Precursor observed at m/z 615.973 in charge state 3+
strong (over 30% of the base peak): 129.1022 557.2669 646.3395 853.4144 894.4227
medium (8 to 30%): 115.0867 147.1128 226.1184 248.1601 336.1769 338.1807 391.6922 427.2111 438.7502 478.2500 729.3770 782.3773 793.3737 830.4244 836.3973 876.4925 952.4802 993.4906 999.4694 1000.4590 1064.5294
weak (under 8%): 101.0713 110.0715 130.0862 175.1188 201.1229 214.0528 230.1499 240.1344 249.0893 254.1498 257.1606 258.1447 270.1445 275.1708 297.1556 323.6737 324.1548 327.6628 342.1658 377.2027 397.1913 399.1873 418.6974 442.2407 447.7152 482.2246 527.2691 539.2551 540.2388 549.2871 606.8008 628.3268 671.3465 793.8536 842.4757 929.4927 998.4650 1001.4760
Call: KQNADPQAVTM(+15.99)PATETK
P(correct): 0.99
Elemental formula: C76H128N22O29S
Share of listed intensity explained: 77%
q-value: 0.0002
Order not fixed by the main ion series: K1-Q2, N3-A4
Explained peaks: 101.0713 = imm Q, 129.1022 = y1-H2O, 130.0862 = y1-NH3, 147.1128 = y1, 201.1229 = VT internal, 226.1184 = PQ internal, 230.1499 = y2-H2O, 240.1344 = b2-NH3, 248.1601 = y2, 249.0893 = TM(+15.99) internal, 257.1606 = b2, 270.1445 = PAT internal, 297.1556 = PQA internal, 323.6737 = y6^2, 327.6628 = b6^2, 377.2027 = y3, 391.6922 = b7^2, 397.1913 = y7^2, 399.1873 = PATE internal, 418.6974 = b8-NH3^2, 427.2111 = b8^2, 442.2407 = b4, 447.7152 = y8^2, 478.2500 = y4, 527.2691 = b10^2, 539.2551 = b5-H2O, 540.2388 = b5-NH3, 549.2871 = y5, 557.2669 = b5, 628.3268 = y6-H2O, 646.3395 = y6, 729.3770 = y7-CH4SO, 782.3773 = b7, 793.3737 = y7, 830.4244 = y8-CH4SO, 853.4144 = b8, 894.4227 = y8, 929.4927 = y9-CH4SO, 952.4802 = b9, 993.4906 = y9, 1064.5294 = y10

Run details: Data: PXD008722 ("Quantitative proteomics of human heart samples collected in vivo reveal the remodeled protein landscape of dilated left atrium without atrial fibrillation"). In terms of species, the sample is from Homo sapiens. Conditions of this sample: material: right atrium biopsy; clinical group: mitral valve regurgitation; fraction: 7. The protein sample was treated with trypsin for digestion. Data were collected with HCD fragmentation on Q Exactive.